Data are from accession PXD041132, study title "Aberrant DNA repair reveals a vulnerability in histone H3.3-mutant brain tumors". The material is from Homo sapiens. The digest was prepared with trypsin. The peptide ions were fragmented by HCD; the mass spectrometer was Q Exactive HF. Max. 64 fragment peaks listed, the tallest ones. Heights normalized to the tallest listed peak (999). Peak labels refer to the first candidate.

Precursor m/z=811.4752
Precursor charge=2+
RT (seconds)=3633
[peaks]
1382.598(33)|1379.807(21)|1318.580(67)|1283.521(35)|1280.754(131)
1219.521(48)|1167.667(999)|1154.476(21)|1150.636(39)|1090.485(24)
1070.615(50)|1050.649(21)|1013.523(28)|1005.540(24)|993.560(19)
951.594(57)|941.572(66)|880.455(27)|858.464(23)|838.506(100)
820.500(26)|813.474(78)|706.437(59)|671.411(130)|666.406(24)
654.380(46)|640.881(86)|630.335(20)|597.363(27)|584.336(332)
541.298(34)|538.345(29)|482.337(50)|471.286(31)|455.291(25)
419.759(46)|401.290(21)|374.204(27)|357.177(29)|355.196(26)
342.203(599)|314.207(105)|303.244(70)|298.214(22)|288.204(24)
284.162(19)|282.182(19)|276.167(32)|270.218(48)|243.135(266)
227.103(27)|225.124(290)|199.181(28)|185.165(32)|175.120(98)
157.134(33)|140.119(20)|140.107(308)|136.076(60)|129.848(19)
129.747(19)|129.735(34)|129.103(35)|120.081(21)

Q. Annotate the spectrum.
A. 175.120 = y1+, 288.204 = y2+, 401.290 = y3+, 538.345 = y4+, 666.406 = y5+, 813.474 = y6+, 941.572 = y7+, 471.286 = y7++, 1070.615 = y8+, 1167.667 = y9+, 584.336 = y9++, 1280.754 = y10+, 640.881 = y10++, 1379.807 = y11+, 243.135 = b2+, 342.203 = b3+, 455.291 = b4+, 1150.636 = y9-NH3+, 225.124 = b2-H2O+, 314.207 = a3+, 227.103 = int. PE, 355.196 = int. PEK, 120.081 = F immonium

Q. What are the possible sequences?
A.
1. (ac)-SLVIPEKFQHILR [99%]

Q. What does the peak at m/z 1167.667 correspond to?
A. Peak m/z 1167.667 -> y9+: the last 9 residues (PEKFQHILR), charge 1+.

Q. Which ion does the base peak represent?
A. m/z 1167.667 is labelled y9+, which refers to the last 9 residues (PEKFQHILR), charge 1+.